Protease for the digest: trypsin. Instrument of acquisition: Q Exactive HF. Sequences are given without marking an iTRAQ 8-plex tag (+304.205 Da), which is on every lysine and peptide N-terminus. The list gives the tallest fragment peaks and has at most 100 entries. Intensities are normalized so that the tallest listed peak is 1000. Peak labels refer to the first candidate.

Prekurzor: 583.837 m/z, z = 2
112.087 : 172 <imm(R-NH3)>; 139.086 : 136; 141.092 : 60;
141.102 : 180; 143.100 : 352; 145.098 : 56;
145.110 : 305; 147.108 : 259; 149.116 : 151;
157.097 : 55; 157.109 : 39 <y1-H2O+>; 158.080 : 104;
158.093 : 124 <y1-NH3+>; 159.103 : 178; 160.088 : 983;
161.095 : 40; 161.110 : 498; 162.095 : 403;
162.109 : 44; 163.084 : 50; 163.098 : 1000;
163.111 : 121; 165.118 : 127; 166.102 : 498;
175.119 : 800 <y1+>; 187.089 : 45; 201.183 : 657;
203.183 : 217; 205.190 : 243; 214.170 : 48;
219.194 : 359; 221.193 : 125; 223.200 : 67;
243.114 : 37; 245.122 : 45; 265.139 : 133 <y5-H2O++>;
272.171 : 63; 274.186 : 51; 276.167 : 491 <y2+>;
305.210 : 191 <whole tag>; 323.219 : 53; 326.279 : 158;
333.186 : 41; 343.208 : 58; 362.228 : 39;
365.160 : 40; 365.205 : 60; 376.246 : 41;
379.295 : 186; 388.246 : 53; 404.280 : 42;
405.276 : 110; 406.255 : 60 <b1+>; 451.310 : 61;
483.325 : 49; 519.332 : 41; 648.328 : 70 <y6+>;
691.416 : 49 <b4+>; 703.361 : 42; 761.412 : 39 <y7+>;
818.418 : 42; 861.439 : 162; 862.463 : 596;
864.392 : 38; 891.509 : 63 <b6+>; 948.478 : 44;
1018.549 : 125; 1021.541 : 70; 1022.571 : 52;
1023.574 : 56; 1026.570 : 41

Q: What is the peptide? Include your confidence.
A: TLTAAETR
Assignment confidence: fairly confident, 95%

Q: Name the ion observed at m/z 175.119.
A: At m/z 175.119 the ion is y1+, which denotes the last residue (R), charge 1+.

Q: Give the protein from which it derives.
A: Parvalbumin (A0A3Q1EDM1), residues 77 to 84.

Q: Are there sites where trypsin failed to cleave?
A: None present.

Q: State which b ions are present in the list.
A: b1, b4 and b6.